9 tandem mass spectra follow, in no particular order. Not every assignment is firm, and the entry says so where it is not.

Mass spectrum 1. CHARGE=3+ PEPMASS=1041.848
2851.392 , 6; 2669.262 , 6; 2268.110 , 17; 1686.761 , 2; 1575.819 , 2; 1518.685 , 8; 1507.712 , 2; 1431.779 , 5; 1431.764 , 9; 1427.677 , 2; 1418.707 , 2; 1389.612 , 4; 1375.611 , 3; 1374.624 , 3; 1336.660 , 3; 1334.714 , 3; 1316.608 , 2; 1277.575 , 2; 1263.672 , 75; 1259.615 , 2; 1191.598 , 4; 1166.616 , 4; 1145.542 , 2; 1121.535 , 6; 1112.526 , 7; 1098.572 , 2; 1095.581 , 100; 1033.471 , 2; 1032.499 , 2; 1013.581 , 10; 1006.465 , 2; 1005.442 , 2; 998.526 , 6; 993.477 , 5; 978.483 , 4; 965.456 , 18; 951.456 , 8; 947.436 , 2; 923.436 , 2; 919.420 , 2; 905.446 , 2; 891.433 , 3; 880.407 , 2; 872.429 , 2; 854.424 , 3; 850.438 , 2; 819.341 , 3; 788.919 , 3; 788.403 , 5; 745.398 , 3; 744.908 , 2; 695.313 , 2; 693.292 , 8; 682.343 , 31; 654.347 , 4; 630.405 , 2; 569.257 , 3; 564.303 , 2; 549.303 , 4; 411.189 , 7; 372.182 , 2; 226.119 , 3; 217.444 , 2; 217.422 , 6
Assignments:
ion	m/z
y6	564.303
y8	788.403
y10	998.526
y11	1095.581
y12	1166.616
y13	1263.672
y14	1334.714
y15	1431.764
y16(2+)	744.908
y17	1575.819
y23	2268.110
b9	854.424
int GPA	226.119
int PPTD	411.189
int PPTDSA	569.257
int PADFFD	693.292
Peptide: TAPPTDSALPADFFDSGPAPAPPISHSGSVSK with an M+2 precursor
Est. probability: 0.90

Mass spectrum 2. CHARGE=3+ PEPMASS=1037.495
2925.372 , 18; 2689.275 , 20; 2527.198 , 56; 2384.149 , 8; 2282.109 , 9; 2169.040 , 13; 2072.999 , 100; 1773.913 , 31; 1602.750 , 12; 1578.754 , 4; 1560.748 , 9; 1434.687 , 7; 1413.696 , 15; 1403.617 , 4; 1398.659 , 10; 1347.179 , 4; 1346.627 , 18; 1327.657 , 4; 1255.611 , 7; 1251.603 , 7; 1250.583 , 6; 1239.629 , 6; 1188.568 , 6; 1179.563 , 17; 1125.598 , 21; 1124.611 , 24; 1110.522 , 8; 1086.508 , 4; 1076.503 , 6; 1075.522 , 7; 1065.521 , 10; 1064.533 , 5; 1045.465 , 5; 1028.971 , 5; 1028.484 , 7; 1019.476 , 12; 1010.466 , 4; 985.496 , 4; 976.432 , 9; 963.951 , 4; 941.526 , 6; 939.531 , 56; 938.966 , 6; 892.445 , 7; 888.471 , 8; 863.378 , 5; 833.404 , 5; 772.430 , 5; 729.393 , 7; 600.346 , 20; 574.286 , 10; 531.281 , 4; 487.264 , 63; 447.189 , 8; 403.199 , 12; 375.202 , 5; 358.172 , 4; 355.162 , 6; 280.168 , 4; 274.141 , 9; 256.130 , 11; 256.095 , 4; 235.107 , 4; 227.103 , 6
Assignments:
ion	m/z
y5	487.264
y6	600.346
y7	729.393
y9	939.531
y11	1124.611
y12	1239.629
y14	1413.696
y15	1560.748
y18(2+)	963.951
y19(2+)	1028.484
y20	2169.040
y21	2282.109
y24	2527.198
b3	274.141
y19-18(2+)	1019.476
y20-17(2+)	1076.503
y24-17(2+)	1255.611
b3-18	256.130
b4-18	403.199
int SF	235.107
Peptide: SVSFYGSTLLENDHFSSN[Deamidated]GQPLEIPGASR
Est. probability: 0.95

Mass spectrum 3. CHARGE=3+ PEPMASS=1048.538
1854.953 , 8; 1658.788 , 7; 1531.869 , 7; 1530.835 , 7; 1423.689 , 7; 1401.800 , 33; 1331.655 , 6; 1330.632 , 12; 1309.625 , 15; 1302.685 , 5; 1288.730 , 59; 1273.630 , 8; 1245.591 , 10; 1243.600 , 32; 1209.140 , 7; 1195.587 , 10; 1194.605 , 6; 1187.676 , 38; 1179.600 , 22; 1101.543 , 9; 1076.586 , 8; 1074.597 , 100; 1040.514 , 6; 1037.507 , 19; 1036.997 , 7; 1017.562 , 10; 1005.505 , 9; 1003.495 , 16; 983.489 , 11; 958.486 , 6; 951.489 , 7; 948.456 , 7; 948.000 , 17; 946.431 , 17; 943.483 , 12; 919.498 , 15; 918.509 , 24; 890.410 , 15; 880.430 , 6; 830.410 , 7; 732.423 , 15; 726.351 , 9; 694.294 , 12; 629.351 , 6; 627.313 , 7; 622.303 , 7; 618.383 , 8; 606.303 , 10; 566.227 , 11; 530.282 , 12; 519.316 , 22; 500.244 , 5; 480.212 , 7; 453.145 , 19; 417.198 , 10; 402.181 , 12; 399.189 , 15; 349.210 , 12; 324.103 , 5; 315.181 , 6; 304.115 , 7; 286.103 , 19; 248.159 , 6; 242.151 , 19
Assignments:
ion	m/z
y4	480.212
y6	726.351
y8	946.431
y11	1243.600
y11(2+)	622.303
y12	1330.632
y16(2+)	890.410
y19(2+)	1036.997
b3	304.115
b4	417.198
b5	530.282
b6	629.351
b8	943.483
y11-64	1179.600
b3-18	286.103
b4-18	399.189
Peptide: DTSILVQWKPPVYTGQSPVTGYFVDM[Oxidation]AK
Est. probability: 0.90

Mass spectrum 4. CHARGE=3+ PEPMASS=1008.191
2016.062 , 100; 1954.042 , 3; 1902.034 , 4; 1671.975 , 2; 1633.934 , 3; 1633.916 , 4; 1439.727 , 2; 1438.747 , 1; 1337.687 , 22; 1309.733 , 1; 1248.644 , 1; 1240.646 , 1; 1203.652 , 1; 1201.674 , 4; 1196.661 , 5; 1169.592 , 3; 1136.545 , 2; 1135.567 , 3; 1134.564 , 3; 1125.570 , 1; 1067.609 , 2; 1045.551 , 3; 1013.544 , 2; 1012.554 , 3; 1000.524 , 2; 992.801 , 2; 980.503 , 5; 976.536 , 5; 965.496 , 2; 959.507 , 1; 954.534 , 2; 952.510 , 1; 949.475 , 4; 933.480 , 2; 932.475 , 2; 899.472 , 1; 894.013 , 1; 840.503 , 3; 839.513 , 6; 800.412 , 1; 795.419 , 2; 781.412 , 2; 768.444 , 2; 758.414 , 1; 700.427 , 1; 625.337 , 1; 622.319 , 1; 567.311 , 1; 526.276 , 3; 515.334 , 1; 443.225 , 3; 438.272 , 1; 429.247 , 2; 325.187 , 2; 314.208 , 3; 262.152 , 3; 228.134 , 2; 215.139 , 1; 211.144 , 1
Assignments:
ion	m/z
y4	526.276
y5	625.337
y11	1169.592
y12	1240.646
y13	1337.687
y14	1438.747
b2	228.134
b4	443.225
b6-17	622.319
Peptide: LNNTPVTNQLQFTLTPAGDTGLTVHWLA
Est. probability: 0.90

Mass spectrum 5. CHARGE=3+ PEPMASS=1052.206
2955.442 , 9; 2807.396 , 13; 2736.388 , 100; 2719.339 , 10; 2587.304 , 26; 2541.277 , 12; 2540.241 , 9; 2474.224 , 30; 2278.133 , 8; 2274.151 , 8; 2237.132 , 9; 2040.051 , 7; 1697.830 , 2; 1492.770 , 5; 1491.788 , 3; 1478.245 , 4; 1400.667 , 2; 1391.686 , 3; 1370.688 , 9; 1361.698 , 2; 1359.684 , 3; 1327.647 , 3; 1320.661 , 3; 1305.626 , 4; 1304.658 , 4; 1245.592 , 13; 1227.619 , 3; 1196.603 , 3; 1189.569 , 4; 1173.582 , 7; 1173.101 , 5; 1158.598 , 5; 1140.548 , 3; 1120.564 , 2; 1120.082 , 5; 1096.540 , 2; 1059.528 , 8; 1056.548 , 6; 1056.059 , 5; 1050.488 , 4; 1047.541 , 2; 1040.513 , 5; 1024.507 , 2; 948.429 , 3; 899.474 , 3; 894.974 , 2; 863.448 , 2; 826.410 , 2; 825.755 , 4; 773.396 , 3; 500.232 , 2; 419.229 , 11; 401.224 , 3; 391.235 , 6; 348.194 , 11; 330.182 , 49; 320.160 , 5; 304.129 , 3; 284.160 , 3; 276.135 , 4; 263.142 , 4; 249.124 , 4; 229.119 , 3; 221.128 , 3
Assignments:
ion	m/z
y2	263.142
y8	948.429
y11	1245.592
y20	2237.132
y23	2540.241
y25	2736.388
y26	2807.396
b3	348.194
b4	419.229
y25-17	2719.339
y25-18(2+)	1359.684
b3-18	330.182
b4-18	401.224
b16-17(2+)	826.410
a4	391.235
int TF-28	221.128
int TF	249.124
int PVS	284.160
int TFA	320.160
int PVSTD	500.232
Peptide: VTFAPVSTDGQAQRPLQLPVTHNAYAELM
Est. probability: 0.90

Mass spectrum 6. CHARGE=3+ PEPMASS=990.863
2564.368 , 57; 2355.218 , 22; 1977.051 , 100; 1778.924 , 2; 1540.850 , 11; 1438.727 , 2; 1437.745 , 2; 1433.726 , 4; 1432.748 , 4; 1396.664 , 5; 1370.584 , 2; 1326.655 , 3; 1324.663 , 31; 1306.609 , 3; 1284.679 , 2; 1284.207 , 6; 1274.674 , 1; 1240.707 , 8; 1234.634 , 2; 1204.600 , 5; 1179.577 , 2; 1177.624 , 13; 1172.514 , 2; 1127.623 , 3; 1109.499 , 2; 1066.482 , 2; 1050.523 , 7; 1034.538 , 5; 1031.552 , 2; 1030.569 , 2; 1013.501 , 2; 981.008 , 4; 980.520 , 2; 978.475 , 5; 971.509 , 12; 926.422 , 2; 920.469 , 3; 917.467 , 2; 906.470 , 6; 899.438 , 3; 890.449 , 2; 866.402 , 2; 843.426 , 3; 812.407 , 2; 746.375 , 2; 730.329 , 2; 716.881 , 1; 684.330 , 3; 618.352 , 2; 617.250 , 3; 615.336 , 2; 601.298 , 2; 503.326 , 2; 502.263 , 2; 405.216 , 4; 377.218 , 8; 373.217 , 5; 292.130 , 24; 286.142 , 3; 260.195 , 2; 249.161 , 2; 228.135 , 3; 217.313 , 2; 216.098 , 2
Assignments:
ion	m/z
y3	373.217
y6	684.330
y7	812.407
y8	899.438
y12	1324.663
y13	1437.745
y18	1778.924
y23(2+)	1177.624
y25	2564.368
b3	292.130
b4	405.216
b5	502.263
b15	1432.748
b15(2+)	716.881
b12-18(2+)	615.336
b24-17	2355.218
a4	377.218
int SQ	216.098
Peptide: AGYIPIPVIHEGAGGVLPSQLSQSSHPTR with an M+2 precursor
Est. probability: 0.90

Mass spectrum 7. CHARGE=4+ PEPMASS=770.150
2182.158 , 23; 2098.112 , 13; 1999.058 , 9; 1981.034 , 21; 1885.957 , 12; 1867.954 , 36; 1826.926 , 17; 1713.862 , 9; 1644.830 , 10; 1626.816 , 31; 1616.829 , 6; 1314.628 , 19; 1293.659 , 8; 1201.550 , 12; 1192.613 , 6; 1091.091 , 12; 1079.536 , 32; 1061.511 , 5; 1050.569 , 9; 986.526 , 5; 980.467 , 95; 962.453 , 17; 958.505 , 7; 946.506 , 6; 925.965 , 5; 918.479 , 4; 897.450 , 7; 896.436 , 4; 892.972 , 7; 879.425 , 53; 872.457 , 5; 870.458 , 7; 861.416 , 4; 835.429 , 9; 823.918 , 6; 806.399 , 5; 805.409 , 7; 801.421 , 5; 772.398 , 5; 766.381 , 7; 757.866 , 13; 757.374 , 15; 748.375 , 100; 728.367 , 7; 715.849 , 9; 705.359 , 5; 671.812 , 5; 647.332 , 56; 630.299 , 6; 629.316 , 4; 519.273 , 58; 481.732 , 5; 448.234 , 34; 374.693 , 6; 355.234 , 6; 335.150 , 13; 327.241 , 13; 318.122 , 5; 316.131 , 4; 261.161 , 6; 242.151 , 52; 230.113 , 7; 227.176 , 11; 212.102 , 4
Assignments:
ion	m/z
y2	335.150
y3	448.234
y4	519.273
y5	647.332
y6	748.375
y6(2+)	374.693
y7	879.425
y8	980.467
y9	1079.536
y10	1192.613
y11	1293.659
b3	242.151
b4	355.234
b15	1713.862
b16(2+)	892.972
b17	1885.957
b18	1999.058
b19	2098.112
y2-17	318.122
y5-17	630.299
y7-18	861.416
y8-18	962.453
y8-18(2+)	481.732
y9-18	1061.511
b17-18	1867.954
b18-18	1981.034
b20-17	2182.158
b20-18(2+)	1091.091
a4	327.241
int TQ-18	212.102
int LL	227.176
int TQ	230.113
Peptide: AGLLGTLEEMRDEK[Carbamidomethyl]LATLVTMTQALC[Carbamidomethyl]R
Est. probability: 0.35
Other candidates: AGLLGTLEEM[Carbamidomethyl]RDEKLATLVTMTQALC[Carbamidomethyl]R, probability 0.15; AGLLGTLEEMRD[Carbamidomethyl]EKLATLVTMTQALC[Carbamidomethyl]R, probability 0.10; AGLLGTLEE[Carbamidomethyl]MRDEKLATLVTMTQALC[Carbamidomethyl]R, probability 0.05
These differ only in where the modification sits.

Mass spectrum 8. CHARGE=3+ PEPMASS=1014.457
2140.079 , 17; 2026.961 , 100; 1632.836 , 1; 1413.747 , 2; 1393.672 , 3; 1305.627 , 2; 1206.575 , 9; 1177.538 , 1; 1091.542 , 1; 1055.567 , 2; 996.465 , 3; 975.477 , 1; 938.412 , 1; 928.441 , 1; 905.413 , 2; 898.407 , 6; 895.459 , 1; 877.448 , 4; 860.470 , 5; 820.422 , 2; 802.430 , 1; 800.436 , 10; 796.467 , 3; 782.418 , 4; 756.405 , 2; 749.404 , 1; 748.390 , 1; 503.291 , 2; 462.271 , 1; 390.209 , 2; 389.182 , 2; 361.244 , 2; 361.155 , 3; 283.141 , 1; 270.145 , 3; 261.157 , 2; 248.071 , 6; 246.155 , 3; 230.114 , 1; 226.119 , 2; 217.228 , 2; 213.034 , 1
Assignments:
ion	m/z
y3	390.209
y4	503.291
y7	860.470
y8	975.477
y10	1177.538
b2	248.071
b3	361.155
b8	938.412
y7-64	796.467
Peptide: SC[Carbamidomethyl]LFDTTIDIHDSDQNSDDPM[Oxidation]LLSQR with an M+2 precursor
Est. probability: 0.65
Other candidates: SC[Carbamidomethyl]LFDTTIDIHDSDQNSDDP[Oxidation]MLLSQR with an M+2 precursor, probability 0.20
These differ only in where the modification sits.

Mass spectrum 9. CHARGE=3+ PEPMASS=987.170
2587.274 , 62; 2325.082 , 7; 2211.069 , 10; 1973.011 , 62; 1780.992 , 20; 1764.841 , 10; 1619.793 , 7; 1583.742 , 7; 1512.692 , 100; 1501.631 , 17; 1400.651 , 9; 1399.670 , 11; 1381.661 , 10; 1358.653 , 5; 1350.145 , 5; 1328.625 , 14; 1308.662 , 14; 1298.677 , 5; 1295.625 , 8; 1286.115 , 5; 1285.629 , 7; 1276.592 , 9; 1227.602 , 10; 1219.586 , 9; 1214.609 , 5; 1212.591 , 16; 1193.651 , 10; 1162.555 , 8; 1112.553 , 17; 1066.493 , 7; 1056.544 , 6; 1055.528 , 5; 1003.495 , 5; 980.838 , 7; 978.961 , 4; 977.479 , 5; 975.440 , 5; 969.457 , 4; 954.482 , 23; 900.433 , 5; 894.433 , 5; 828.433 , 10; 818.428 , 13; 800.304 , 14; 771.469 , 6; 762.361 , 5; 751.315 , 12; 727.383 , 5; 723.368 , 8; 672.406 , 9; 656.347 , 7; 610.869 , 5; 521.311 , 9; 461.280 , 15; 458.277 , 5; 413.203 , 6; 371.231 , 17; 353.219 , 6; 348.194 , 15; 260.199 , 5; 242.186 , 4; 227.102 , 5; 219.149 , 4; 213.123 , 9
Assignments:
ion	m/z
y2	260.199
y4	521.311
y11	1193.651
y12	1308.662
y13(2+)	723.368
y15	1619.793
y24	2587.274
y25(2+)	1358.653
b2	242.186
b3	371.231
b16	1764.841
b22(2+)	1162.555
y24-17(2+)	1285.629
y25-17(2+)	1350.145
b3-18	353.219
p-17(3+)	980.838
Peptide: KIEPELQDSAQVSSHDSSTNGLINFLK with an M+2 precursor
Est. probability: 0.85

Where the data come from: Biological source: Danio rerio. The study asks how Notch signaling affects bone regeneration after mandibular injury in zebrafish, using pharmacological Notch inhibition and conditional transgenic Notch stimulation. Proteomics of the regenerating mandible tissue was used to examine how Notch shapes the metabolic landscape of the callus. Proteolytic enzyme: trypsin. Instrument for these spectra: Q Exactive HF. Charge deconvolution was applied to those fragments whose charge was readable.